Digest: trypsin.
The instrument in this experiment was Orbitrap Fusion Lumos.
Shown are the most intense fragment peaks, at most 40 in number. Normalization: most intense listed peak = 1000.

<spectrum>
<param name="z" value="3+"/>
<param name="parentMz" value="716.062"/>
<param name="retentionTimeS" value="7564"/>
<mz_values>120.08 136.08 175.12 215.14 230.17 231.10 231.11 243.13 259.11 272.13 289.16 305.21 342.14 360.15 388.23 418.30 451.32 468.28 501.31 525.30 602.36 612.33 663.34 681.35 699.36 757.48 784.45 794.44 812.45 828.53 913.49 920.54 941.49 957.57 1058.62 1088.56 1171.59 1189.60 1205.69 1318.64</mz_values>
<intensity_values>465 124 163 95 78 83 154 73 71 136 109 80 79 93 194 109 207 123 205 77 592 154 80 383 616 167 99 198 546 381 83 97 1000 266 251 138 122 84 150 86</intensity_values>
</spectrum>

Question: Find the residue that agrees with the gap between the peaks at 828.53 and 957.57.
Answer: The gap equals 129.04 and corresponds to glutamate (E), which has a residue mass of 129.04.

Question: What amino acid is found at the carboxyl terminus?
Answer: Arginine, R.

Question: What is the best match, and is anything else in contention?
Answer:
1. [TMTpro]-YGSSLEFTELLTLVNR: high, 99%

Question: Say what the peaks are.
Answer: 941.49 = b6 | 699.36 = b4 | 602.36 = y5 | 812.45 = b5 | 120.08 = F immonium | 681.35 = b4-H2O | 828.53 = y7 | 957.57 = y8 | 1058.62 = y9 | 501.31 = y4 | 794.44 = b5-H2O | 388.23 = y3 | 175.12 = y1 | 612.33 = b3 | 1205.69 = y10 | 1088.56 = b7 | 272.13 = y2-NH3 | 136.08 = Y immonium | 468.28 = b1 | 1171.59 = b8-H2O | 289.16 = y2 | 784.45 = a5 | 215.14 = int(LT) | 1318.64 = b9 | 1189.60 = b8 | 913.49 = a6 | 231.10 = int(TE) | 305.21 = cleaved tag | 525.30 = b2 | 243.13 = int(LE)

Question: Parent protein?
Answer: Caspase-6 (Casp6, O08738), residues 221 to 236.

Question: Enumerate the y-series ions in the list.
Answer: y1, y2, y3, y4, y5, y7, y8, y9 and y10.

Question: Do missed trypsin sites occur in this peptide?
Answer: No site was missed.